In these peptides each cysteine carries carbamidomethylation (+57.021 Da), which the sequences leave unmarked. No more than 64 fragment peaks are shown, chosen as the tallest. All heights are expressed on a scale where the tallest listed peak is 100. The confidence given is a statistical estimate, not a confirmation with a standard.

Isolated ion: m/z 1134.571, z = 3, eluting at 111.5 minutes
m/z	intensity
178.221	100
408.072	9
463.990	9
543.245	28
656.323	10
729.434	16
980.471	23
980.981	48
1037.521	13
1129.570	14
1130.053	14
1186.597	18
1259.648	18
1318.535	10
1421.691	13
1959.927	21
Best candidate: DDIQALDIFLANLPEAK[GG]CSEEVSPMQLIK
Confidence: 0.60
Next best: something unlisted (0.40)
Precursor neutral mass: 3400.691 Da
Fragment annotation: y16++ isotope at 980.981; b5+ at 543.245; y16++ at 980.471; y16+ at 1959.927; y21++ at 1259.648; y6+ at 729.434; y19++ at 1129.570; b6+ at 656.323

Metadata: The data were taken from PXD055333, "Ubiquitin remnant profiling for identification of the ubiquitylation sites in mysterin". Sample origin: Homo sapiens. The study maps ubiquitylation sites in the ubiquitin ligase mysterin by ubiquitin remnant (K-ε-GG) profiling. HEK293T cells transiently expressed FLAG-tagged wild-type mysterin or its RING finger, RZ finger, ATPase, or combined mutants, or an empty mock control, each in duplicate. Sample details: strain: HEK293T; material: cells; genotype: mysterin RZ finger mutant (H4509A) overexpression; extract: K-ε-GG ubiquitin remnant peptide enrichment. Cleavage enzyme: trypsin. Acquisition details: instrument Orbitrap Fusion Lumos, fragmentation HCD.